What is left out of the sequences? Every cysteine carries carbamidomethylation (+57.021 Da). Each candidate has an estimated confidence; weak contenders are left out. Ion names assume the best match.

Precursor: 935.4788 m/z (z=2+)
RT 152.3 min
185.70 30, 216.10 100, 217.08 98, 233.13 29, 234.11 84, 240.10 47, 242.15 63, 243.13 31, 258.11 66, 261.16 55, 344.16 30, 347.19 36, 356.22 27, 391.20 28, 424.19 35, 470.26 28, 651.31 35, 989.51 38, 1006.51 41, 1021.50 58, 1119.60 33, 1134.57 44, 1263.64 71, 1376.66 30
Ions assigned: 216.10 y2-H2O; 217.08 y2-NH3; 234.11 y2; 1263.64 b10; 258.11 b2; 242.15 internal LQ; 1021.50 b8; 261.16 internal LF; 240.10 b2-H2O; 1134.57 b9; 347.19 y3; 651.31 internal PYYLN; 424.19 internal PYY; 243.13 internal LE; 391.20 internal YLN; 356.22 internal LLE
Candidates, best first:
1. EQPYYLNLLELFLQS	probable
Mass error: -6.9 ppm
Share of listed intensity explained: 77%
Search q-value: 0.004
Precursor neutral mass: 1868.943 Da
Specificity: one end was not made by the enzyme

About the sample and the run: In terms of species, the sample is from Cricetulus griseus. Recorded for this sample: strain: CHO-K1 (monoclonal antibody producing); material: cells; medium: SFM-II; treatment: temperature shift to 31 °C. Proteolysis was carried out with trypsin. Precursors were fragmented using HCD; instrument: Orbitrap Eclipse.